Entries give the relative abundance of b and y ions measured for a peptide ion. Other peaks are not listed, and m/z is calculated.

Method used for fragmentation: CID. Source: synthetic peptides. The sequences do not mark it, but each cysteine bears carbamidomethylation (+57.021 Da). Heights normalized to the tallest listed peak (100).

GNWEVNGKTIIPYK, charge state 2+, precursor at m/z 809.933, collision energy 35
{310.176, 7%} (y2)
{358.151, 5%} (b3)
{407.229, 86%} (y3)
{443.214, 2%} (b8++)
{460.284, 1%} (y8++)
{487.194, 8%} (b4)
{517.306, 2%} (y9++)
{520.313, 12%} (y4)
{550.280, 4%} (b10++)
{566.840, 2%} (y10++)
{586.262, 6%} (b5)
{631.361, 5%} (y11++)
{633.397, 4%} (y5)
{655.349, 2%} (b12++)
{700.305, 5%} (b6)
{724.401, 26%} (y12++)
{734.445, 16%} (y6)
{736.880, 10%} (b13++)
{757.326, 4%} (b7)
{781.422, 28%} (y13++)
{862.540, 4%} (y7)
{885.421, 2%} (b8)
{919.561, 16%} (y8)
{986.469, 7%} (b9)
{1033.604, 33%} (y9)
{1099.553, 10%} (b10)
{1132.672, 20%} (y10)
{1212.637, 100%} (b11)
{1261.715, 8%} (y11)
{1309.690, 1%} (b12)
{1472.753, 2%} (b13)

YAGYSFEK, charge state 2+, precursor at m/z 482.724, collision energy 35
{147.113, 1%} (y1)
{235.108, 29%} (b2)
{255.632, 1%} (y4++)
{276.155, 1%} (y2)
{292.129, 3%} (b3)
{337.163, 1%} (y5++)
{365.674, 1%} (y6++)
{401.193, 1%} (y7++)
{423.224, 2%} (y3)
{455.193, 2%} (b4)
{510.256, 8%} (y4)
{542.225, 1%} (b5)
{673.319, 4%} (y5)
{689.293, 1%} (b6)
{730.341, 100%} (y6)
{801.378, 12%} (y7)
{818.336, 2%} (b7)

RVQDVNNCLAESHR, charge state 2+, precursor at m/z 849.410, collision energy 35
{256.177, 1%} (b2)
{312.178, 3%} (y2)
{384.235, 7%} (b3)
{399.210, 26%} (y3)
{436.706, 1%} (y7++)
{493.727, 3%} (y8++)
{499.262, 93%} (b4)
{528.253, 4%} (y4)
{550.269, 1%} (b9++)
{598.331, 6%} (b5)
{599.290, 6%} (y5)
{600.283, 3%} (y10++)
{650.309, 1%} (b11++)
{657.796, 1%} (y11++)
{712.374, 10%} (y6)
{721.826, 3%} (y12++)
{762.355, 3%} (b13++)
{771.360, 10%} (y13++)
{826.417, 8%} (b7)
{872.404, 3%} (y7)
{986.447, 7%} (y8)
{1099.531, 6%} (b9)
{1100.490, 14%} (y9)
{1170.568, 6%} (b10)
{1199.559, 100%} (y10)
{1299.611, 35%} (b11)
{1314.586, 6%} (y11)
{1386.643, 7%} (b12)
{1442.644, 2%} (y12)
{1523.702, 26%} (b13)
{1541.713, 5%} (y13)

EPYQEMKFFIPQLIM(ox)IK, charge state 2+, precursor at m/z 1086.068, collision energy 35
{390.166, 1%} (b3)
{407.232, 6%} (y3)
{486.302, 1%} (y8++)
{518.225, 3%} (b4)
{520.316, 4%} (y4)
{633.370, 3%} (y10++)
{633.400, 3%} (y5)
{647.267, 2%} (b5)
{657.315, 1%} (b10++)
{697.417, 1%} (y11++)
{761.459, 7%} (y6)
{778.308, 6%} (b6)
{826.413, 2%} (b13++)
{827.459, 2%} (y13++)
{858.512, 100%} (y7)
{882.955, 8%} (b14++)
{891.488, 11%} (y14++)
{906.403, 6%} (b7)
{956.473, 3%} (b15++)
{971.596, 19%} (y8)
{973.020, 18%} (y15++)
{1013.015, 4%} (b16++)
{1021.546, 45%} (y16++)
{1053.471, 14%} (b8)
{1118.664, 20%} (y9)
{1200.539, 9%} (b9)
{1265.733, 29%} (y10)
{1313.623, 38%} (b10)
{1393.828, 11%} (y11)
{1410.676, 1%} (b11)
{1524.868, 8%} (y12)
{1538.735, 2%} (b12)
{1651.819, 2%} (b13)
{1653.911, 3%} (y13)
{1764.903, 4%} (b14)
{1781.969, 1%} (y14)
{1911.938, 1%} (b15)
{1945.033, 1%} (y15)

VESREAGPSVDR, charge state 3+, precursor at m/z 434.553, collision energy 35
{175.119, 2%} (y1)
{195.111, 1%} (y3++)
{229.118, 12%} (b2)
{236.629, 1%} (b4++)
{287.153, 22%} (y5++)
{290.146, 1%} (y2)
{301.151, 1%} (b5++)
{315.664, 4%} (y6++)
{316.150, 4%} (b3)
{336.669, 2%} (b6++)
{351.182, 4%} (y7++)
{365.180, 3%} (b7++)
{389.214, 3%} (y3)
{413.706, 2%} (b8++)
{415.704, 1%} (y8++)
{457.222, 1%} (b9++)
{472.251, 1%} (b4)
{476.246, 6%} (y4)
{493.754, 1%} (y9++)
{506.757, 1%} (b10++)
{537.270, 100%} (y10++)
{564.270, 1%} (b11++)
{573.299, 6%} (y5)
{601.792, 28%} (y11++)
{630.321, 3%} (y6)
{672.331, 4%} (b6)
{701.358, 1%} (y7)
{729.353, 8%} (b7)
{830.400, 1%} (y8)
{913.437, 1%} (b9)

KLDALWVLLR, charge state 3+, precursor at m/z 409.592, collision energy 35
{175.119, 25%} (y1)
{179.110, 2%} (b3++)
{201.147, 8%} (y3++)
{242.186, 4%} (b2)
{250.681, 8%} (y4++)
{271.171, 3%} (b5++)
{288.203, 18%} (y2)
{343.721, 15%} (y5++)
{357.213, 6%} (b3)
{364.211, 30%} (b6++)
{400.263, 100%} (y6++)
{401.287, 76%} (y3)
{428.250, 9%} (b4)
{470.287, 13%} (b8++)
{493.295, 12%} (y8++)
{500.355, 18%} (y4)
{541.334, 18%} (b5)
{686.435, 5%} (y5)
{727.414, 12%} (b6)
{799.519, 1%} (y6)
{826.482, 2%} (b7)
{939.566, 1%} (b8)

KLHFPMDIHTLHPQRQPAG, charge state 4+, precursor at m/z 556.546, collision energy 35
{176.109, 1%} (b4+++)
{190.126, 1%} (b3++)
{208.460, 1%} (b5+++)
{242.186, 3%} (b2)
{244.129, 3%} (y3)
{252.140, 1%} (b6+++)
{263.660, 1%} (b4++)
{290.483, 2%} (b7+++)
{312.187, 2%} (b5++)
{328.177, 1%} (b8+++)
{335.186, 1%} (y9+++)
{368.868, 9%} (y10+++)
{372.188, 1%} (y4)
{377.204, 100%} (y7++)
{377.707, 100%} (b6++)
{379.245, 5%} (b3)
{414.555, 18%} (y11+++)
{435.221, 8%} (b7++)
{445.733, 6%} (y8++)
{452.249, 92%} (y12+++)
{490.592, 4%} (y13+++)
{490.927, 9%} (b12+++)
{491.763, 16%} (b8++)
{502.275, 6%} (y9++)
{523.278, 2%} (b13+++)
{526.314, 13%} (b4)
{528.289, 23%} (y5)
{534.272, 8%} (y14+++)
{560.292, 1%} (b9++)
{566.623, 12%} (y15+++)
{610.816, 3%} (b10++)
{615.646, 31%} (y16+++)
{621.329, 29%} (y11++)
{623.366, 2%} (b5)
{656.347, 6%} (y6)
{660.684, 3%} (b16+++)
{661.332, 35%} (y17+++)
{667.358, 6%} (b11++)
{677.871, 14%} (y12++)
{693.035, 5%} (b17+++)
{699.027, 10%} (y18+++)
{716.714, 5%} (b18+++)
{735.887, 43%} (b12++)
{753.400, 23%} (y7)
{754.407, 11%} (b6)
{784.414, 2%} (b13++)
{800.904, 4%} (y14++)
{848.443, 1%} (b14++)
{849.431, 26%} (y15++)
{869.434, 28%} (b7)
{890.459, 3%} (y8)
{922.965, 11%} (y16++)
{982.518, 3%} (b8)
{991.494, 1%} (y17++)
{1003.543, 1%} (y9)
{1074.568, 1%} (b18++)
{1104.591, 1%} (y10)
{1220.625, 1%} (b10)
{1241.650, 1%} (y11)
{1333.708, 1%} (b11)

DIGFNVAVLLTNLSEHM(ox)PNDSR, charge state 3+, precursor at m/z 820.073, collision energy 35
{229.118, 1%} (b2)
{246.114, 1%} (y4++)
{262.151, 1%} (y2)
{286.140, 1%} (b3)
{368.158, 1%} (y6++)
{377.178, 1%} (y3)
{433.208, 1%} (b4)
{436.688, 1%} (y7++)
{501.209, 1%} (y8++)
{544.725, 1%} (y9++)
{547.251, 1%} (b5)
{588.274, 1%} (y5)
{601.267, 3%} (y10++)
{646.320, 4%} (b6)
{658.288, 3%} (y11++)
{708.812, 3%} (y12++)
{717.357, 2%} (b7)
{735.309, 2%} (y6)
{765.354, 6%} (y13++)
{862.454, 1%} (b16++)
{871.431, 8%} (y15++)
{872.368, 1%} (y7)
{906.949, 26%} (y16++)
{929.509, 2%} (b9)
{935.972, 1%} (b17++)
{956.483, 9%} (y17++)
{984.498, 1%} (b18++)
{1001.411, 2%} (y8)
{1013.505, 22%} (y18++)
{1041.520, 1%} (b19++)
{1042.593, 2%} (b10)
{1087.039, 7%} (y19++)
{1088.443, 2%} (y9)
{1099.033, 1%} (b20++)
{1115.550, 100%} (y20++)
{1142.549, 2%} (b21++)
{1143.641, 1%} (b11)
{1201.527, 1%} (y10)
{1257.684, 1%} (b12)
{1315.570, 1%} (y11)
{1370.768, 1%} (b13)
{1416.617, 1%} (y12)
{1457.800, 1%} (b14)
{1586.842, 1%} (b15)
{1642.785, 1%} (y14)

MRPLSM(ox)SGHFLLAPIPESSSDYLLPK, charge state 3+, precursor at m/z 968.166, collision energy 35
{288.149, 1%} (b2)
{293.163, 1%} (b5++)
{317.202, 1%} (y5++)
{357.250, 2%} (y3)
{385.202, 1%} (b3)
{410.196, 1%} (b7++)
{418.232, 1%} (y7++)
{470.334, 1%} (y4)
{498.286, 1%} (b4)
{505.264, 1%} (y9++)
{507.236, 9%} (b9++)
{580.771, 19%} (b10++)
{585.318, 1%} (b5)
{618.311, 11%} (y11++)
{633.397, 5%} (y5)
{637.313, 31%} (b11++)
{674.853, 1%} (y12++)
{693.855, 53%} (b12++)
{723.380, 8%} (y13++)
{729.373, 100%} (b13++)
{732.353, 3%} (b6)
{748.424, 2%} (y6)
{758.898, 2%} (y14++)
{815.440, 2%} (y15++)
{819.385, 2%} (b7)
{834.442, 39%} (b15++)
{835.456, 20%} (y7)
{876.407, 3%} (b8)
{882.968, 1%} (b16++)
{922.488, 4%} (y8)
{945.517, 3%} (y17++)
{947.489, 12%} (b17++)
{991.005, 3%} (b18++)
{1009.520, 3%} (y9)
{1013.466, 3%} (b9)
{1034.521, 1%} (b19++)
{1042.557, 1%} (y19++)
{1138.563, 2%} (y10)
{1159.590, 2%} (y21++)
{1160.534, 2%} (b10)
{1217.083, 2%} (b22++)
{1235.615, 33%} (y11)
{1259.649, 1%} (y23++)
{1273.618, 2%} (b11)
{1273.625, 2%} (b23++)
{1308.175, 2%} (y24++)
{1348.699, 2%} (y12)
{1378.693, 1%} (b25++)
{1386.702, 2%} (b12)
{1445.752, 44%} (y13)
{1457.739, 6%} (b13)
{1516.789, 8%} (y14)
{1554.792, 1%} (b14)
{1629.873, 2%} (y15)
{1667.876, 1%} (b15)
{1742.958, 1%} (y16)
{1890.026, 1%} (y17)
{1893.971, 1%} (b17)

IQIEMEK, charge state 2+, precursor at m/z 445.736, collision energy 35
{147.113, 1%} (y1)
{242.150, 32%} (b2)
{276.155, 1%} (y2)
{325.165, 1%} (y5++)
{355.234, 4%} (b3)
{389.194, 4%} (y6++)
{407.196, 4%} (y3)
{484.277, 1%} (b4)
{536.238, 11%} (y4)
{615.317, 1%} (b5)
{649.323, 100%} (y5)
{744.360, 2%} (b6)
{777.381, 12%} (y6)

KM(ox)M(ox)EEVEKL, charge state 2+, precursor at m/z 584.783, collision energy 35
{260.197, 23%} (y2)
{276.138, 2%} (b2)
{309.179, 1%} (y5++)
{341.133, 1%} (b5++)
{389.239, 9%} (y3)
{390.667, 1%} (b6++)
{423.173, 2%} (b3)
{447.218, 1%} (y7++)
{455.188, 1%} (b7++)
{488.308, 15%} (y4)
{519.236, 14%} (b8++)
{520.736, 36%} (y8++)
{552.216, 11%} (b4)
{617.350, 10%} (y5)
{681.258, 19%} (b5)
{746.393, 3%} (y6)
{780.327, 42%} (b6)
{893.428, 9%} (y7)
{909.369, 100%} (b7)
{1037.464, 7%} (b8)
{1040.464, 26%} (y8)

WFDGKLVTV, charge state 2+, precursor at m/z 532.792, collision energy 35
{219.134, 25%} (y2)
{280.194, 1%} (y5++)
{318.202, 2%} (y3)
{334.155, 33%} (b2)
{366.219, 1%} (y7++)
{374.195, 3%} (b6++)
{423.729, 2%} (b7++)
{431.286, 4%} (y4)
{449.182, 7%} (b3)
{474.253, 41%} (b8++)
{506.203, 5%} (b4)
{559.381, 1%} (y5)
{616.403, 13%} (y6)
{634.298, 4%} (b5)
{731.430, 100%} (y7)
{747.382, 3%} (b6)
{846.451, 37%} (b7)
{878.498, 10%} (y8)
{947.499, 13%} (b8)

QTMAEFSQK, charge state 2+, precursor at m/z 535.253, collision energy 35
{230.114, 8%} (b2)
{255.140, 1%} (y4++)
{275.171, 6%} (y2)
{355.179, 1%} (y6++)
{361.154, 3%} (b3)
{362.203, 43%} (y3)
{420.700, 19%} (y7++)
{432.191, 4%} (b4)
{509.272, 100%} (y4)
{561.234, 3%} (b5)
{638.314, 68%} (y5)
{708.302, 2%} (b6)
{709.352, 41%} (y6)
{795.334, 2%} (b7)
{840.392, 27%} (y7)
{923.393, 4%} (b8)
{941.440, 2%} (y8)